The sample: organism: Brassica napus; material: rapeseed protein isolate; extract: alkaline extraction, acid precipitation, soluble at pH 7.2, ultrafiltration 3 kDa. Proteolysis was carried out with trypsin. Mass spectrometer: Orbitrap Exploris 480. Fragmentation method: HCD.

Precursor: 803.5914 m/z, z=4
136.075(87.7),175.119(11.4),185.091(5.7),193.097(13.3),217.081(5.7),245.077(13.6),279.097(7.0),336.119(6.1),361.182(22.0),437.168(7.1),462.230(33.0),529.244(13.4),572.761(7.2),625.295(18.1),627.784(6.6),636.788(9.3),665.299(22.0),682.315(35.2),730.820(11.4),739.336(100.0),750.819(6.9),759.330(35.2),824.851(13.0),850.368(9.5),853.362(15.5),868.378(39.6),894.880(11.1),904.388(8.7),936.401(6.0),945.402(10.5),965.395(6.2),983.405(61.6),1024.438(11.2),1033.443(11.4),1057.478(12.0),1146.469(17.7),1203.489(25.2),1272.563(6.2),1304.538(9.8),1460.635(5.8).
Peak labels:
136.075,immonium Y
175.119,y1
217.081,int DE-CO
245.077,int DE
279.097,int YD
336.119,int GYD
361.182,y3
437.168,int TGYD
462.230,y4
529.244,b10^2
572.761,b11^2
625.295,y5
627.784,b12-H2O^2
636.788,b12^2
665.299,b13^2
682.315,y6
730.820,b14^2
739.336,y7
750.819,b15-NH3^2
759.330,b15^2
824.851,b16^2
850.368,y8-H2O
853.362,b17^2
868.378,y8
894.880,b18-H2O^2
945.402,b19-H2O^2
965.395,y9-H2O
983.405,y9
1024.438,b21-H2O^2
1033.443,b21^2
1057.478,b10
1146.469,y10
1203.489,y11
1272.563,b12
1304.538,y12
1460.635,b14
Peptide call: LPGHHDQSGQSQGMGMGTTTGYDEGGYTGER (prob. 99%)
Formula: C130H195N41O51S2
Theoretical neutral mass: 3210.3367 Da
Backbone bonds with an ion: 19 of 30
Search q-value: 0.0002
Precursor neutral mass: 3210.336 Da
Residues whose order the peaks leave open: L1-Q10, G29-E30